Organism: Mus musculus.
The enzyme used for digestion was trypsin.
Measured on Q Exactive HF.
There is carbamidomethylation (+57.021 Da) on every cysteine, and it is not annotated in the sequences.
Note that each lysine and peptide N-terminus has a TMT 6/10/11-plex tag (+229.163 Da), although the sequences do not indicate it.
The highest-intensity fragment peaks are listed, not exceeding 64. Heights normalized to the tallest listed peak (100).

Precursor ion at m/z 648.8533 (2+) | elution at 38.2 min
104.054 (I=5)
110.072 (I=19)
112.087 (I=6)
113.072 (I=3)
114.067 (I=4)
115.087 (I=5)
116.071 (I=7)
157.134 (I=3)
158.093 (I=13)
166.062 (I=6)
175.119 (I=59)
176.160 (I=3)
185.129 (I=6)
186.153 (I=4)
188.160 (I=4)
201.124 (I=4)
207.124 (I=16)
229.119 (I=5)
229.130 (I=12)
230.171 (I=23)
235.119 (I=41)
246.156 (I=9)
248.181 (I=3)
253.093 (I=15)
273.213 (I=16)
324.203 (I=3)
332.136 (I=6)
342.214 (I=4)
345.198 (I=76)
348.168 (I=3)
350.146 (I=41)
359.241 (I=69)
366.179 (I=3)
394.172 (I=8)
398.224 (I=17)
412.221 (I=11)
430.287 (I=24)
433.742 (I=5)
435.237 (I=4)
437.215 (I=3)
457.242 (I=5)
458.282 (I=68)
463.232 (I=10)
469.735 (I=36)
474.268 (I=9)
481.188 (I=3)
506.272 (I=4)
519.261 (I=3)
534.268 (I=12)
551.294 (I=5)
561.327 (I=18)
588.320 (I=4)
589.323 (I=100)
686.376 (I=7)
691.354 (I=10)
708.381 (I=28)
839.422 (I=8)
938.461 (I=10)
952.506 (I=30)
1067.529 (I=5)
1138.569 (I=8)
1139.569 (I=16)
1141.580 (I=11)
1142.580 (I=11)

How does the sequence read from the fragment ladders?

Converting the precursor at m/z 648.8533 (2+) to neutral mass gives 1295.692 Da.

Reading from the C-terminal end, the y series starts at water plus a proton (19.018):
y1 175.119: +156.101 = R
y2 246.156: +71.037 = A
y3 359.241: +113.085 = L/I
y4 474.268: +115.027 = D
y6 708.381: +234.113 = a gap, perhaps A + Y, or F + S, or H + P
y7 839.422: +131.041 = M
y8 952.506: +113.084 = L/I
From the final y ion to the whole peptide (MH+): 344.19 = D with the terminal +229.16

b series, N-terminal end first, starting from the mass of a proton (1.007):
b1 345.198: +344.191 = D with the terminal +229.16
b2 458.282: +113.084 = L/I
b3 589.323: +131.041 = M
b4 686.376: +97.053 = P
b6 938.461: +252.085 = a gap, perhaps D + H
MH+ - H2O - last b ion: 340.23 = a gap that this step does not resolve

The complement of y 474.268 lies 137.06 from b 686.376: H

The peptide assignment is DLMPHDLAR, for which the calculated mass is 1295.686 Da. Caveat: nothing in these steps tells L from I.

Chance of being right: 0.99
Peak annotations: 104.054 [M immonium], 110.072 [H immonium], 112.087 [R-NH3 immonium], 157.134 [internal LA-CO], 158.093 [y1-NH3+], 175.119 [y1+], 185.129 [internal LA], 201.124 [internal DL-CO], 207.124 [internal PH-CO], 229.119 [internal DL], 229.130 [y2-NH3+], 230.171 [intact tag], 235.119 [internal PH], 246.156 [y2+], 253.093 [internal HD], 342.214 [y3-NH3+], 345.198 [b1+], 350.146 [internal PHD], 359.241 [y3+], 366.179 [internal HDL], 412.221 [b5++], 430.287 [a2+], 437.215 [internal HDLA], 457.242 [y4-NH3+], 458.282 [b2+], 463.232 [internal PHDL], 469.735 [b6++], 474.268 [y4+], 481.188 [internal MPHD], 534.268 [internal PHDLA], 561.327 [a3+], 589.323 [b3+], 686.376 [b4+], 691.354 [y6-NH3+], 708.381 [y6+], 839.422 [y7+], 938.461 [b6+], 952.506 [y8+]